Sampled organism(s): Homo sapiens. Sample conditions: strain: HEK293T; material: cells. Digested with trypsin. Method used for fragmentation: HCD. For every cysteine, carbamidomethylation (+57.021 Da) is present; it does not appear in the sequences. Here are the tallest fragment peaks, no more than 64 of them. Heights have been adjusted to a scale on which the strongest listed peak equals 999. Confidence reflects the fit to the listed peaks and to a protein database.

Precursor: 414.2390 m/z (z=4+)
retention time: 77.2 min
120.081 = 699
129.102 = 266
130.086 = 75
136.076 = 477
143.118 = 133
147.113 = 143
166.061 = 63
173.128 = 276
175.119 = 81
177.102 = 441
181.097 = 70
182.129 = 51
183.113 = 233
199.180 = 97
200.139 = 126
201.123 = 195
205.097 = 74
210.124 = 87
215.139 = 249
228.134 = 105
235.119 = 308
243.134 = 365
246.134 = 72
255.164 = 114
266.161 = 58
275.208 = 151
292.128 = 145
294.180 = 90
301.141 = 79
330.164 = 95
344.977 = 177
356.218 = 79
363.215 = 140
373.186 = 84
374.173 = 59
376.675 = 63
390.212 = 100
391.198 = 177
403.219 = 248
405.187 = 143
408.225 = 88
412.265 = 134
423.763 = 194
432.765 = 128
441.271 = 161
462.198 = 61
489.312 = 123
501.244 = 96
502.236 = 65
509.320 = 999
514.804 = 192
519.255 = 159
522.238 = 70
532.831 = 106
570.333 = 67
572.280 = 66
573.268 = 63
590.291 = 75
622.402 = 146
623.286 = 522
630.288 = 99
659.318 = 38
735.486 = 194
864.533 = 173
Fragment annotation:
y1-H2O	129.102
y1-NH3	130.086
immonium Y	136.076
y1	147.113
int(SL-CO)	173.128
int(SL-H2O)	183.113
a2	200.139
int(SL)	201.123
b2-H2O	210.124
int(LE-CO)	215.139
b2	228.134
int(PH)	235.119
int(LE)	243.134
y4^2	255.164
int(HK)	266.161
y2	275.208
int(YQ)	292.128
int(SLE)	330.164
int(LEL)	356.218
int(PHK)	363.215
b3-H2O	373.186
b3-NH3	374.173
b3	391.198
y3	412.265
y7-H2O^2	423.763
y7^2	432.765
y8^2	489.312
b4-H2O	501.244
b4-NH3	502.236
y4	509.320
b4	519.255
y9^2	532.831
b5-H2O	572.280
b5-NH3	573.268
b5	590.291
y5	622.402
b6-H2O	659.318
y6	735.486
y7	864.533
Peptide candidates:
* QVYQASLELIPHKK	0.99
Modified residues: none; Molecular formula: C76H124N20O21; Theoretical neutral mass: 1652.9250 Da; Mass error: +1.1 ppm; Matched intensity: 63%; Organism: Homo sapiens; Precursor neutral mass: 1652.927 Da